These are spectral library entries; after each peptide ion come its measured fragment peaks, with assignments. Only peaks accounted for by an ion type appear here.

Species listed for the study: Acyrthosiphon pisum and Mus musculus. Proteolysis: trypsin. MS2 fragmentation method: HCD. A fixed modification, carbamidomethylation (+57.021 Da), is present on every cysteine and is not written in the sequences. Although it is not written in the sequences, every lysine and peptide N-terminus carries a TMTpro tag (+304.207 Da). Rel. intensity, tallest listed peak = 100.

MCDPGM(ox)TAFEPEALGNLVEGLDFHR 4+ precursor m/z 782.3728
- 120.081 (16.2) "imm F"
- 155.082 (5.8) "internal PG"
- 173.092 (2.9) "internal TA"
- 175.119 (10.1) "y1"
- 191.118 (3.5) "internal AF-CO"
- 199.108 (6.3) "internal EP-CO"
- 201.087 (2.3) "internal EA"
- 219.113 (2.4) "internal AF"
- 227.103 (15.5) "internal EP"
- 231.080 (5.2) "internal M(ox)T-H2O"
- 249.091 (2.4) "internal M(ox)T"
- 249.124 (3.5) "internal FE-CO"
- 277.118 (4.9) "internal FE"
- 285.156 (3.8) "internal LGN"
- 298.140 (21.5) "internal PEA"
- 302.117 (7.2) "internal PGM(ox)"
- 312.178 (3.9) "y2"
- 403.165 (2.4) "internal PGM(ox)T"
- 411.224 (4.2) "internal PEAL"
- 436.255 (9.8) "b1"
- 459.247 (15.5) "y3"
- 574.277 (6.7) "y4"
- 582.289 (5.0) "internal PEALGN"
- 596.286 (7.8) "b2"
- 687.362 (2.8) "y5"
- 711.312 (100.0) "b3"
- 744.379 (25.4) "y6"
- 808.365 (3.3) "b4"
- 825.423 (2.4) "y15-NH3^2"
- 833.931 (12.4) "y15^2"
- 855.411 (5.2) "y7-H2O"
- 865.387 (39.0) "b5"
- 873.422 (37.3) "y7"
- 972.490 (30.5) "y8"
- 1012.422 (4.8) "b6"
- 1085.574 (10.8) "y9"
- 1199.618 (8.3) "y10"
- 1239.615 (3.2) "y11-NH3"
- 1256.639 (31.1) "y11"
- 1369.724 (10.5) "y12"
- 1440.760 (7.3) "y13"
- 1666.855 (7.2) "y15"
Confidence: confident

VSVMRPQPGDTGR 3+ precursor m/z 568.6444
- 112.087 (11.7) "imm R-NH3"
- 158.092 (15.1) "y1-NH3"
- 175.119 (35.1) "y1"
- 215.114 (6.5) "y2-NH3"
- 305.214 (10.0) "intact tag"
- 333.188 (100.0) "y3"
- 404.283 (8.6) "b1"
- 439.266 (12.1) "b5^2"
- 491.315 (9.7) "b2"
- 551.822 (10.9) "b7^2"
- 585.263 (5.4) "y6-NH3"
- 590.383 (18.0) "b3"
- 602.290 (32.6) "y6"
- 650.825 (7.7) "y12^2"
- 686.373 (55.0) "b10^2"
- 721.418 (5.8) "b4"
- 827.401 (55.2) "y8"
- 860.498 (11.6) "b5-NH3"
- 966.474 (7.2) "y9-NH3"
- 1097.517 (9.7) "y10-NH3"
- 1196.586 (5.8) "y11-NH3"
- 1283.617 (22.8) "y12-NH3"
Confidence: confident

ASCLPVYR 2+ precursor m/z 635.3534
- 112.087 (10.1) "imm R-NH3"
- 136.076 (39.5) "imm Y"
- 158.092 (24.4) "y1-NH3"
- 175.119 (100.0) "y1"
- 305.214 (19.5) "intact tag"
- 321.156 (28.6) "y2-NH3"
- 338.182 (12.9) "y2"
- 348.257 (10.2) "a1"
- 376.252 (19.3) "b1"
- 463.284 (10.7) "b2"
- 517.277 (38.6) "y4-NH3"
- 534.303 (34.6) "y4"
- 595.319 (11.2) "a3"
- 623.314 (57.1) "b3"
- 647.388 (15.5) "y5"
- 708.404 (21.1) "a4"
- 736.398 (92.9) "b4"
- 807.417 (13.3) "y6"
- 894.450 (28.0) "y7"
- 904.525 (7.8) "a6"
- 932.520 (25.2) "b6"
Confidence: confident